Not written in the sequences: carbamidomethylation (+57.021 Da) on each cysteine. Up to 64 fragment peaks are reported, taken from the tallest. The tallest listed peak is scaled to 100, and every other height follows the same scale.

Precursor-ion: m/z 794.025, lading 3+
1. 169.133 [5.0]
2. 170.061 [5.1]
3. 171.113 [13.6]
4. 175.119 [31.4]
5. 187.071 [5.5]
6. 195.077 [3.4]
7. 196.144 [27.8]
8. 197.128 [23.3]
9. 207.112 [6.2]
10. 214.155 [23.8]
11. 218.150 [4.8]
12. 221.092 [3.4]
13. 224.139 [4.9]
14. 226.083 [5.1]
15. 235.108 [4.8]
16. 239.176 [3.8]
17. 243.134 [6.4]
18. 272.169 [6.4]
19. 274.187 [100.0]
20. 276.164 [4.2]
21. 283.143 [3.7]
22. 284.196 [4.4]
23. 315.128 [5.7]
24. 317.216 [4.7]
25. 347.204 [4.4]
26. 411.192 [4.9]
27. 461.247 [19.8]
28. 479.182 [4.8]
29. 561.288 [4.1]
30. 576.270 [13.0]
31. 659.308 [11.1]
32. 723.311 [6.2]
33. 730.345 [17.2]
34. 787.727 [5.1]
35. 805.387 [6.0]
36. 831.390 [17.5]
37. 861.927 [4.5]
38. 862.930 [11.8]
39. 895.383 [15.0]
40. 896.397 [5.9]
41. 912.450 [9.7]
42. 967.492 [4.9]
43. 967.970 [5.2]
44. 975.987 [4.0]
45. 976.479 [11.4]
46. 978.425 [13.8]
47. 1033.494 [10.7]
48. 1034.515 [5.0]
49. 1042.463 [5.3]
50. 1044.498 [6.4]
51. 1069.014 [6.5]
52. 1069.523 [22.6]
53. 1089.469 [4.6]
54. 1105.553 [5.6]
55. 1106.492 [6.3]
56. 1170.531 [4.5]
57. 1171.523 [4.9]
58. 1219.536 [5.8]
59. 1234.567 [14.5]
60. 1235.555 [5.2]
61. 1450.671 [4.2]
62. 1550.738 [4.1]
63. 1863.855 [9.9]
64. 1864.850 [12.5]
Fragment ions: 175.12 y1; 276.16 y2; 347.20 y3; 461.25 y4; 576.27 y5; 723.31 y6; 171.11 b2; 284.20 b3; 659.31 y6-64; 730.35 y7-64; 831.39 y8-64
Candidate: GLLENSASFYGSQMTAM[Oxidation]DNATR (prob. 90%)
Modifications: oxidation on M17
Elemental formula: C98H154N28O37S2
Calculated mass: 2379.0471 Da
Matched intensity: 22%
Cleavages seen: 8 of 21
From protein: ATP synthase gamma chain (atpG, A0A1I7NTF7)
Location: 241-262

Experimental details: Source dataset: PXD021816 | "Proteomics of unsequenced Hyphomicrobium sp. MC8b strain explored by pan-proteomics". Biological source: Hyphomicrobium sp. MC8b. Recorded for this sample: strain: MC8b; material: cells; medium: mineral minimal medium; time: exponential phase; genome: PRJEB40967. The enzyme used for digestion was trypsin. Spectrometer: Q Exactive HF.